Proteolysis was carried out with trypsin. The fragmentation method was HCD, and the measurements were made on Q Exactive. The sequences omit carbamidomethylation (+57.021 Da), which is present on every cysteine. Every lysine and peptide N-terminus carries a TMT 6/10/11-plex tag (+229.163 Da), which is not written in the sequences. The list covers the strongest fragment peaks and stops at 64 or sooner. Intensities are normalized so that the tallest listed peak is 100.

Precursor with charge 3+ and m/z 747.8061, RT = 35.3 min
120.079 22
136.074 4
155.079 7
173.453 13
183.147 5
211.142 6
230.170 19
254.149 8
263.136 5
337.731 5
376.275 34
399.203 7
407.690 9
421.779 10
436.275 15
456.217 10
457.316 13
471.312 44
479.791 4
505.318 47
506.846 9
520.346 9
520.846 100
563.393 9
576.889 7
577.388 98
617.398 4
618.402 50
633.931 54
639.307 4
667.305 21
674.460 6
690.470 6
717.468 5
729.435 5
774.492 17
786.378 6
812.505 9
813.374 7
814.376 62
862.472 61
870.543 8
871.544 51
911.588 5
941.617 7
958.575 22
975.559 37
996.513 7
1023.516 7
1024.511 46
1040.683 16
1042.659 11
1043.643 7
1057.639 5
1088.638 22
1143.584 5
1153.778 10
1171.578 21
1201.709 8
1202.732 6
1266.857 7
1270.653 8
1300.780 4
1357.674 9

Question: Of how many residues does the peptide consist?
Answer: Length: 14 residues.

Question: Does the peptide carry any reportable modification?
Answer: No, none.

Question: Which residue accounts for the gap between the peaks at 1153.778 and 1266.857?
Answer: It works out to 113.079, which fits leucine or isoleucine (L/I) (residue mass 113.084).

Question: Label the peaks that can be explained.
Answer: {"y1 +K": 376.275, "y2 +E": 505.318, "y3 +L": 618.402, "y5 +DE": 862.472, "y6 +I": 975.559, "y7 +L": 1088.638, "y8 +I": 1201.709, "y9 +V": 1300.780, "b2 +SK": 674.460, "b2^2": 337.731, "b4^2 +PA": 421.779, "b5 +V": 941.617, "b5^2": 471.312, "b6 +V": 1040.683, "b6^2": 520.846, "b7 +I": 1153.778, "b7^2": 577.388, "b8 +L": 1266.857, "b8^2": 633.931, "b9^2 +I": 690.470, "b11^2 +DE": 812.505, "y4-H2O": 729.435, "intact tag": 230.170}

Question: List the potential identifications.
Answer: SKPAVVILIDELEK
ID confidence: 0.99
Other possibilities: -

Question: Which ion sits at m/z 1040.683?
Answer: m/z 1040.683 = b6; the first 6 residues (SKPAVV), charge 1+.

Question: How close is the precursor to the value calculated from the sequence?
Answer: Using the theoretical m/z of 747.8061, one obtains an error of 0.0 ppm.

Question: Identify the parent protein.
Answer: (thale cress) hypothetical protein (At1g27090, A0A178W3A8), residues 55 to 68; number of other genes with the same peptide: 1.

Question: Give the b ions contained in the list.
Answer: b2, b4, b5, b6, b7, b8, b9 and b11.